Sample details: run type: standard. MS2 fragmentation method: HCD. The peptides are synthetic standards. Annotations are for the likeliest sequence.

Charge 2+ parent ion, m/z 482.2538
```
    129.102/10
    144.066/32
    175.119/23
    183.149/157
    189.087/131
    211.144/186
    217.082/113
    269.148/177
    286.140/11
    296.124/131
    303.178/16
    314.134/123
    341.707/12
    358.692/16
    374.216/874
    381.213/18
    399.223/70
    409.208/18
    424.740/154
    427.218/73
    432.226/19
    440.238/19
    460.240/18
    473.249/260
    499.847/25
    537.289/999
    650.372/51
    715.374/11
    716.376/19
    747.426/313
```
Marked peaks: 175.12: y1, 303.18: y2, 440.24: y3, 537.29: y4, 269.15: y4++, 650.37: y5, 747.43: y6, 374.22: y6++, 424.74: y7++, 217.08: b2, 314.13: b3, 427.22: b4, 296.12: b3-H2O, 409.21: b4-H2O, 189.09: a2, 286.14: a3, 399.22: a4, 473.25: p-H2O++, 183.15: internal-PI-CO, 211.14: internal-PI
Peptide candidates:
1) DTPIPHQR - 99%
Modified residues: none | Elemental formula: C41H66N14O13 | Monoisotopic mass: 962.4934 Da | Mass error: -0.3 ppm | Measured neutral mass: 962.493 Da | Residues whose order the peaks leave open: none